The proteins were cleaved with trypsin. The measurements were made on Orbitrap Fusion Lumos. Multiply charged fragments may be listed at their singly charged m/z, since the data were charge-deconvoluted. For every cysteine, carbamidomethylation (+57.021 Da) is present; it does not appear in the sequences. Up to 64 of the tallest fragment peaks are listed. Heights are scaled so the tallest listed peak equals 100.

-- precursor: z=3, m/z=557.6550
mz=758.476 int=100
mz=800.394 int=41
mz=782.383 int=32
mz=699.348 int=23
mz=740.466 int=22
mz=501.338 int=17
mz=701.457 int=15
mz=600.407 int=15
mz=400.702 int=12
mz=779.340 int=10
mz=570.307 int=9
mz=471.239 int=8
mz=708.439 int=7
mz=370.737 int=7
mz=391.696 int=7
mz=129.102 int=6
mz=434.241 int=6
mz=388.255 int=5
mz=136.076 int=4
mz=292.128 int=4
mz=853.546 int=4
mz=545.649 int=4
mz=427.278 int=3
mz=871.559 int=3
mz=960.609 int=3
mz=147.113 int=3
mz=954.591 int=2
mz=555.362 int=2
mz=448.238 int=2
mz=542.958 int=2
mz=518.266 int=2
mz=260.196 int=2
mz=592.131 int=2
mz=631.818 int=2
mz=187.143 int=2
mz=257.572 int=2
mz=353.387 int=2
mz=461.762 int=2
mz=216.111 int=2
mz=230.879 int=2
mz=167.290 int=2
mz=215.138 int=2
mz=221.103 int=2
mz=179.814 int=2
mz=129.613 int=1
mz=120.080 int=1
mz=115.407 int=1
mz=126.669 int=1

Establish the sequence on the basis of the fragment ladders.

Precursor at m/z 557.6550 and 3+, hence neutral mass 1669.943 Da.

With water plus a proton (19.018) as the starting point, the y ladder from the C-terminus reads:
y1 147.113: +128.095 = K
y2 260.196: +113.083 = L/I
y3 388.255: +128.059 = Q
y4 501.338: +113.083 = L/I
y5 600.407: +99.069 = V
y6 701.457: +101.050 = T
y7 758.476: +57.019 = G
y8 871.559: +113.083 = L/I
What is left from the last y ion to MH+: 799.39 = an open gap

In the b series, reading runs from the N-terminus and begins at a proton (1.007):
b? 471.239: +470.232 = an open gap
b? 570.307: +99.068 = V
b? 699.348: +129.041 = E
b? 800.394: +101.046 = T

Partial sequence: [gap 470.232]VETLGTVLQLK. Leu and Ile weigh the same, so both are written L.

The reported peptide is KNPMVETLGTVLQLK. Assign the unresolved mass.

- KNPM: calculated 470.231, observed 470.232
The whole peptide comes to 1669.944 Da, against 1669.943 measured.

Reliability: 99%
Peak identities: 129.102 y1-H2O, 147.113 y1, 187.143 TL-CO internal, 215.138 TL internal, 260.196 y2, 370.737 y7-H2O 2+, 388.255 y3, 391.696 b7-H2O 2+, 400.702 b7 2+, 427.278 y8-H2O 2+, 448.238 b8-H2O 2+, 471.239 b4, 501.338 y4, 570.307 b5, 600.407 y5, 699.348 b6, 701.457 y6, 740.466 y7-H2O, 758.476 y7, 782.383 b7-H2O, 800.394 b7, 853.546 y8-H2O, 871.559 y8, 954.591 y9-H2O